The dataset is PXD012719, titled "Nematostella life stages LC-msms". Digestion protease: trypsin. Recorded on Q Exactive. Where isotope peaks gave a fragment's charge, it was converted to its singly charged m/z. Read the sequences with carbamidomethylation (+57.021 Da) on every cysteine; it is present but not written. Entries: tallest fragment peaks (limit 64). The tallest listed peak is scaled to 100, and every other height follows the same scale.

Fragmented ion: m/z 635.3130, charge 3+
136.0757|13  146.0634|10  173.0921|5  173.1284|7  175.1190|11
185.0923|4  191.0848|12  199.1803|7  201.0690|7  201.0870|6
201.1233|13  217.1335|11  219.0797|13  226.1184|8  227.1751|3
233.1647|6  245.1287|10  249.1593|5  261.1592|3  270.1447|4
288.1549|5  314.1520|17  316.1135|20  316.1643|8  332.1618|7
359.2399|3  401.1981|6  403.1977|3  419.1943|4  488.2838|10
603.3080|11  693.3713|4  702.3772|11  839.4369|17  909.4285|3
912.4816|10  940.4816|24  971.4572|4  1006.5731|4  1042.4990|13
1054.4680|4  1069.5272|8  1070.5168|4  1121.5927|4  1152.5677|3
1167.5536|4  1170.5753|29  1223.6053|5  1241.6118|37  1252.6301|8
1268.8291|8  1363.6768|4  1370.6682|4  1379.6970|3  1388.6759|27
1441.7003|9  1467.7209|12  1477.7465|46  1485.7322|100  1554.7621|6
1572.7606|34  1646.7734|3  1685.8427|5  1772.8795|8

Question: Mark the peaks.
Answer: 175.1190 y1 +R, 359.2399 y3 +AL, 488.2838 y4 +E, 603.3080 y5 +D, 702.3772 y6 +V, 839.4369 y7 +H, 940.4816 y8 +T, 1069.5272 y9 +E, 1170.5753 y10 +T, 1241.6118 y11 +A, 1388.6759 y12 +F, 1485.7322 y13 +P, 1572.7606 y14 +S, 1685.8427 y15 +L, 1772.8795 y16 +S, 219.0797 b2 +MS, 332.1618 b3 +L, 419.1943 b4 +S, 1152.5677 y10-H2O, 1223.6053 y11-H2O, 1370.6682 y12-H2O, 1467.7209 y13-H2O, 1554.7621 y14-H2O, 201.0690 b2-H2O, 314.1520 b3-H2O, 191.0848 a2, 173.0921 AT internal, 173.1284 SL-CO internal, 185.0923 SP internal, 201.0870 EA internal, 201.1233 SL internal, 217.1335 PF-CO internal, 245.1287 PF internal, 270.1447 SLS-H2O internal, 288.1549 SLS internal, 316.1135 DEA internal, 316.1643 PFA internal, 403.1977 SPFA internal

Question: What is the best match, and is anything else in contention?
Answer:
* MSLSPFATETHVDEALR	0.99

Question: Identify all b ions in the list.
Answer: b2, b3 and b4.

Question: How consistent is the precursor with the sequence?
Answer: Theoretical m/z = 635.3121, thus error = +1.4 ppm.